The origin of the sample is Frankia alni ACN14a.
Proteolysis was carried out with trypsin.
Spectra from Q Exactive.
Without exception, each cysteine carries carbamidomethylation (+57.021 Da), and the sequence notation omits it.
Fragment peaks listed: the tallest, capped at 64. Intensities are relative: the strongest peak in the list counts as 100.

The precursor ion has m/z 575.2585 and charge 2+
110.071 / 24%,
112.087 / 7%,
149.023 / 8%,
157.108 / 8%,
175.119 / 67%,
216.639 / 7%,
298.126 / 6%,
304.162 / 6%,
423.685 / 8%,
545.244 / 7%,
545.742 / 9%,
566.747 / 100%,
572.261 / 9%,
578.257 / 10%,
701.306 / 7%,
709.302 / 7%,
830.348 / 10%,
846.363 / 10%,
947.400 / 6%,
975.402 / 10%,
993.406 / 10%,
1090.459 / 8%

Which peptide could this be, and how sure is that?
RYEEMHER
Estimated confidence: 0.99
Not ruled out: none in contention

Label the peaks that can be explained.
immonium H 110.071; immonium R-NH3 112.087; y1-H2O 157.108; y1 175.119; y2 304.162; b6²⁺ 423.685; p-NH3²⁺ 566.747; y4 572.261; b4 578.257; y5 701.306; b5 709.302; y6 830.348; b6 846.363; a7 947.400; b7 975.402; y7 993.406

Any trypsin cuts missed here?
Yes, 1: after R1.

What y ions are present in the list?
y1, y2, y4, y5, y6 and y7.

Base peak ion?
What appears at m/z 566.747 is p-NH3²⁺, namely the whole peptide after loss of ammonia.